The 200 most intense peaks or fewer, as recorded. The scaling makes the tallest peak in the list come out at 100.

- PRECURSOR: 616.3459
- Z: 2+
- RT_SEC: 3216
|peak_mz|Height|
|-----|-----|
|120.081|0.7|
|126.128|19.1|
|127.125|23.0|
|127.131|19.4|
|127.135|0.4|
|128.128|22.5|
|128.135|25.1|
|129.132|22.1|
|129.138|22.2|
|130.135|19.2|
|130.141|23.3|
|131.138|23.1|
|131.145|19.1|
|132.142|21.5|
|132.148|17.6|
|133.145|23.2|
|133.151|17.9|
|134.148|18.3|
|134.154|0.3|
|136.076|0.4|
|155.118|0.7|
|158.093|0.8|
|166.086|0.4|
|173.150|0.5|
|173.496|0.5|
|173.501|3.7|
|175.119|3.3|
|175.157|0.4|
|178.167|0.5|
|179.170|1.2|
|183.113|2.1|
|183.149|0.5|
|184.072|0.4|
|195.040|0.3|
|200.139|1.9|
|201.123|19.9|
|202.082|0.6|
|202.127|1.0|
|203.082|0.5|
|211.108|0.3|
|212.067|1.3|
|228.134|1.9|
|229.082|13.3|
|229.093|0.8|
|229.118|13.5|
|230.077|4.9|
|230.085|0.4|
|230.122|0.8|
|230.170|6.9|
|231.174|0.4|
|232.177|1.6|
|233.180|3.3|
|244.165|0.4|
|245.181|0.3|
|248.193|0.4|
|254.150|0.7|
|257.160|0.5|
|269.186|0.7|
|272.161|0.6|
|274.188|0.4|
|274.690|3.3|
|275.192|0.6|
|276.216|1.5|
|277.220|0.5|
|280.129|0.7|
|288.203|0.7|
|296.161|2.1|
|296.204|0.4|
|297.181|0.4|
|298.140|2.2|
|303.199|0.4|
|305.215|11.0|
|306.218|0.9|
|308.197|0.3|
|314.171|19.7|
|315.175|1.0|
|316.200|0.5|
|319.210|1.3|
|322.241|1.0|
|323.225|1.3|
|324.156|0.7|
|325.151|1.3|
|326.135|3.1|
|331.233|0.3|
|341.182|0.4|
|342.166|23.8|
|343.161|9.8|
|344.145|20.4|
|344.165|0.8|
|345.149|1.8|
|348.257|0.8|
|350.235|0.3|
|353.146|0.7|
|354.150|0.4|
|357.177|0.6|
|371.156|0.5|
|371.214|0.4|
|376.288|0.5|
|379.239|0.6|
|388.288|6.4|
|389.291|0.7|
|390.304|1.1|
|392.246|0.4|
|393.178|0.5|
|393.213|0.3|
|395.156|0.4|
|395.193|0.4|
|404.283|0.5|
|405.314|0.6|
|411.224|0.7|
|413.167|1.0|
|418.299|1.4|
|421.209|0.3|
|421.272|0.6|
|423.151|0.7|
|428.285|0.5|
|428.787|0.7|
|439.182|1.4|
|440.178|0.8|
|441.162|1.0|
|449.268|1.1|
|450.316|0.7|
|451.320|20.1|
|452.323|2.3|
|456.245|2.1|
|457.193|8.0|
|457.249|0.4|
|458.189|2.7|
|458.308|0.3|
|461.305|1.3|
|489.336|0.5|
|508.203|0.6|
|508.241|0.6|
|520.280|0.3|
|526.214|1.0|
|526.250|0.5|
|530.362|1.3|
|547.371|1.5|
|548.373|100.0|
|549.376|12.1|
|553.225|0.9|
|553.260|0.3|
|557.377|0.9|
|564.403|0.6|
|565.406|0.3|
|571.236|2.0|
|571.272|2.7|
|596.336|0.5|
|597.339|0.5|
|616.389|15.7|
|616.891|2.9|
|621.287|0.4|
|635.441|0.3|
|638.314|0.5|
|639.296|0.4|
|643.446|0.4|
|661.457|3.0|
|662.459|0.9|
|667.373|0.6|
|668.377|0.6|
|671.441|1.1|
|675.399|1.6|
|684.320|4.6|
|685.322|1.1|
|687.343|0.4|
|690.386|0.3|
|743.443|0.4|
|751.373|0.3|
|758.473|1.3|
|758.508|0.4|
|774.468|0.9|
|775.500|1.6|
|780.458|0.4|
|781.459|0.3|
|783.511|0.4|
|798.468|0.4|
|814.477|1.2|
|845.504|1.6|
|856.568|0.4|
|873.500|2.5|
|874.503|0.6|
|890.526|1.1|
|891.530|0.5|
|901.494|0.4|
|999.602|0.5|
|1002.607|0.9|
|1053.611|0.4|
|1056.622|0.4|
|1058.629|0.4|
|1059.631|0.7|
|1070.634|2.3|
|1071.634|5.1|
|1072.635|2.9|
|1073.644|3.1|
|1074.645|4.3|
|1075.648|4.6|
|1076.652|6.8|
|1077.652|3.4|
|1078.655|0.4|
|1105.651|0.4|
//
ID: (+42.01)-ADIDNLPK(+304.21), almost certain, 99%
Chemical formula: C48[13C]7H91N11[15N]2O18
Bond coverage: 6 of 7
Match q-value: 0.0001
Protein match: RCG48740, isoform CRA_b (Nap1l1, A6IGG8)
Protein's organism: Rattus norvegicus
Annotated peaks: reporter ion at 126.13 | reporter ion at 127.13 | reporter ion at 127.13 | reporter ion at 127.14 | reporter ion at 128.13 | reporter ion at 128.14 | reporter ion at 129.13 | reporter ion at 129.14 | reporter ion at 130.14 | reporter ion at 130.14 | reporter ion at 131.14 | reporter ion at 131.15 | reporter ion at 132.14 | reporter ion at 132.15 | reporter ion at 133.15 | reporter ion at 133.15 | reporter ion at 134.15 | reporter ion at 134.15 | internal NL-CO at 200.14 | internal DI-CO at 201.12 | internal DN-CO at 202.08 | internal DI-CO M+1 at 202.13 | internal NL at 228.13 | b2+ at 229.08 | internal DI at 229.12 | internal DN at 230.08 | internal DI M+1 at 230.12 | cleaved tag at 305.22 | cleaved tag M+1 at 306.22 | a3+ at 314.17 | a3+ M+1 at 315.18 | b3-H2O+ at 324.16 | b3+ at 342.17 | internal IDN at 343.16 | internal DID at 344.15 | internal IDN M+1 at 344.17 | internal DID M+1 at 345.15 | b4-H2O+ at 439.18 | y1+ at 451.32 | y1+ M+1 at 452.32 | internal IDNL at 456.25 | b4+ at 457.19 | internal IDNL M+1 at 457.25 | internal DIDN at 458.19 | y2-H2O+ at 530.36 | y2+ at 548.37 | y2+ M+1 at 549.38 | b5-H2O+ at 553.23 | b5+ at 571.24 | y3-H2O+ at 643.45 | y3+ at 661.46 | y3+ M+1 at 662.46 | b6+ at 684.32 | b6+ M+1 at 685.32 | y4-NH3+ at 758.47 | y4+ at 775.50 | y5-NH3+ at 873.50 | y5-NH3+ M+1 at 874.50 | y5+ at 890.53 | y5+ M+1 at 891.53

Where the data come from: Source organism: Rattus norvegicus. Recorded for this sample: material: whole brain. The proteins had been digested by trypsin. The mass spectrometer used was Orbitrap Fusion, with HCD as the fragmentation method.